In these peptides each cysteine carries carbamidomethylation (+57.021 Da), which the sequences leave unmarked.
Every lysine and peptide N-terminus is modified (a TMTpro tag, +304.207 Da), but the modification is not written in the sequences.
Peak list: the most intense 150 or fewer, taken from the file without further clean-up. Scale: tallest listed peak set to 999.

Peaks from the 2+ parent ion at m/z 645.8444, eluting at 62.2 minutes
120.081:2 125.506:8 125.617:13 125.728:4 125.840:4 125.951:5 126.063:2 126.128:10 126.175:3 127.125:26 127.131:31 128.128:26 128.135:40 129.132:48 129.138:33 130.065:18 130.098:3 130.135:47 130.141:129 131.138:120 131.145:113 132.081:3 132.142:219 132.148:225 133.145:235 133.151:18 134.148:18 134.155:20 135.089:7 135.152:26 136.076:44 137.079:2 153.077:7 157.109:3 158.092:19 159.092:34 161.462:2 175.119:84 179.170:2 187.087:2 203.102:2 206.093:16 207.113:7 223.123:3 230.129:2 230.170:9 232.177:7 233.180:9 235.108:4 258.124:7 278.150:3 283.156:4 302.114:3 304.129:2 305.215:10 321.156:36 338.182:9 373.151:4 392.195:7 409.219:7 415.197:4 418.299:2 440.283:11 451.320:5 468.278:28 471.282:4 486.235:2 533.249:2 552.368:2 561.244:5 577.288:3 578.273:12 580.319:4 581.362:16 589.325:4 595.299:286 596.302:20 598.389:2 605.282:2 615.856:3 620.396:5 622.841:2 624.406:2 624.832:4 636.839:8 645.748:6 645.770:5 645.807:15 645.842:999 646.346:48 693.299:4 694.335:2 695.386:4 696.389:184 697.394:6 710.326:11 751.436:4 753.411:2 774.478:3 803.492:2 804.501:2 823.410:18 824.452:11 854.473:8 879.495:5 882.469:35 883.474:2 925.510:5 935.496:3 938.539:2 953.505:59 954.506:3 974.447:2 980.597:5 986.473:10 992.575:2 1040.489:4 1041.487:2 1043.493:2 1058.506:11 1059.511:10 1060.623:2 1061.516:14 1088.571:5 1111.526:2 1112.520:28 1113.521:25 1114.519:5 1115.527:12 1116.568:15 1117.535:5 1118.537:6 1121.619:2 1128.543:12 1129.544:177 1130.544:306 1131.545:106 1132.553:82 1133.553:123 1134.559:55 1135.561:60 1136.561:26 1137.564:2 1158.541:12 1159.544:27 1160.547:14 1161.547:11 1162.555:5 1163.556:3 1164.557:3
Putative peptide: YLDWAYR, 99%
Mods: only the fixed ones; Chemical formula: C56[13C]7H88N12[15N]2O15; Calculated monoisotopic mass: 1289.6729 Da; Explained intensity: 71%; Cleavages seen: 6 of 6; Protein match: U3 small nucleolar RNA-associated protein 6 homolog (Utp6, Q8VCY6); Protein's organism: Mus musculus; Stretches of unproven order: none
What each peak is:
645.842: precursor++
595.299: y4
133.145: tag reporter
132.148: tag reporter
132.142: tag reporter
696.389: b3
130.141: tag reporter
131.138: tag reporter
131.145: tag reporter
175.119: y1
953.505: b5
646.346: precursor++ M+1
129.132: tag reporter
130.135: tag reporter
136.076: immonium Y
128.135: tag reporter
321.156: y2-NH3
882.469: b4
159.092: immonium W
129.138: tag reporter
127.131: tag reporter
468.278: b1
127.125: tag reporter
128.128: tag reporter
135.152: tag reporter
596.302: y4 M+1
134.155: tag reporter
158.092: y1-NH3
133.151: tag reporter
823.410: y6
134.148: tag reporter
581.362: b2
1116.568: b6
578.273: y4-NH3
440.283: a1
710.326: y5
126.128: tag reporter
305.215: whole tag
338.182: y2
636.839: precursor-H2O++
854.473: a4
409.219: y3
392.195: y3-NH3
207.113: internal AY-CO
258.124: internal WA
697.394: b3 M+1
925.510: a5
1088.571: a6
235.108: internal AY
693.299: y5-NH3
415.197: internal LDW
373.151: internal DWA
157.109: y1-H2O
954.506: b5 M+1
577.288: y4-H2O
302.114: internal DW
935.496: b5-H2O
230.129: internal WA-CO
883.474: b4 M+1
137.079: immonium Y M+1
486.235: internal LDWA

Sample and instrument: The sample under study is from Mus musculus. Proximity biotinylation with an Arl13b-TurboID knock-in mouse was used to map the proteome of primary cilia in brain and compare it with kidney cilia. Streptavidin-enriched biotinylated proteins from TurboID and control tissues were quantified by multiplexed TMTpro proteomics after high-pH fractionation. Sample conditions: extract: streptavidin-enriched biotinylated proteins; fraction: fraction 7. Proteolytic enzyme: trypsin. Fragmented using HCD.